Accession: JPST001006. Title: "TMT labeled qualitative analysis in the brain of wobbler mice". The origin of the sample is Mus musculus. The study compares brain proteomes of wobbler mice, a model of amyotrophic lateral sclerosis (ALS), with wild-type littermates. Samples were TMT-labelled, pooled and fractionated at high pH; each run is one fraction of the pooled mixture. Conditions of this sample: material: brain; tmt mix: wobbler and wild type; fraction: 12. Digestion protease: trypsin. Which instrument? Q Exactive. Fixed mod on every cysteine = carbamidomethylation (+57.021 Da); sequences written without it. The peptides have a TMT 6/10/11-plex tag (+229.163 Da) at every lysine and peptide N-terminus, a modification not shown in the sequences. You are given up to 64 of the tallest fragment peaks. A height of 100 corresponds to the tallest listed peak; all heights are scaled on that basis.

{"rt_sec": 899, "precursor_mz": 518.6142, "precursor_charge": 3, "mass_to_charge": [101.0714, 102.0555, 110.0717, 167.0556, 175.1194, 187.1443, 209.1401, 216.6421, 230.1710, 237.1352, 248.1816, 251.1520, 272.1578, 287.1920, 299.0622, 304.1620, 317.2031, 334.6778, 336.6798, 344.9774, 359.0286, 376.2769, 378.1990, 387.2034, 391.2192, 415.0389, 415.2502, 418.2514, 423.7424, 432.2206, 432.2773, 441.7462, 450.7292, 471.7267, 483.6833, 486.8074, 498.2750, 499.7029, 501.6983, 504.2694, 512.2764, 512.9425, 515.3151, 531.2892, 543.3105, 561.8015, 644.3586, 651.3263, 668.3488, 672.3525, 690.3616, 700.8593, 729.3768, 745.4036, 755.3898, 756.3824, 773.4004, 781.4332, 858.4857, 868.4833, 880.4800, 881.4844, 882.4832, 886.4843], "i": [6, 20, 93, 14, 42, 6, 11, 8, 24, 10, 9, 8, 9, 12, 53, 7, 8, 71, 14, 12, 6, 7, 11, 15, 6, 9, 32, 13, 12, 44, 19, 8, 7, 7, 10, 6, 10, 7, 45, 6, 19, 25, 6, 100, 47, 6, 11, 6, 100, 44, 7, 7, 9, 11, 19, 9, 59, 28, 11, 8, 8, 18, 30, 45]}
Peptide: GQQETLHVQER [0.99]
Formula: C62[13C]4H109N20[15N]O22
Error: +3.0 ppm
Explained intensity: 71%
Backbone bonds with an ion: 10 of 10
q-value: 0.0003
Taxon: Mus musculus
Measured neutral mass: 1552.821 Da
Order not fixed by the main ion series: none
Peak annotations:
* 668.3488 = y5
* 531.2892 = y4
* 110.0717 = imm(H)
* 334.6778 = y5^2+
* 773.4004 = b5
* 543.3105 = b3
* 886.4843 = b6
* 672.3525 = b4
* 432.2206 = y3
* 175.1194 = y1
* 415.2502 = b2
* 882.4832 = y7
* 781.4332 = y6
* 512.9425 = precursor-NH3^3+
* 230.1710 = cleaved tag
* 102.0555 = imm(E)
* 755.3898 = b5-H2O
* 512.2764 = b7^2+
* 287.1920 = b1
* 644.3586 = a4
* 745.4036 = a5
* 858.4857 = a6
* 209.1401 = internal HV-CO
* 237.1352 = internal HV
* 441.7462 = y7^2+
* 251.1520 = internal LH
* 304.1620 = y2
* 690.3616 = b10^2+
* 101.0714 = imm(Q)
* 515.3151 = a3
* 391.2192 = y6^2+
* 651.3263 = y5-NH3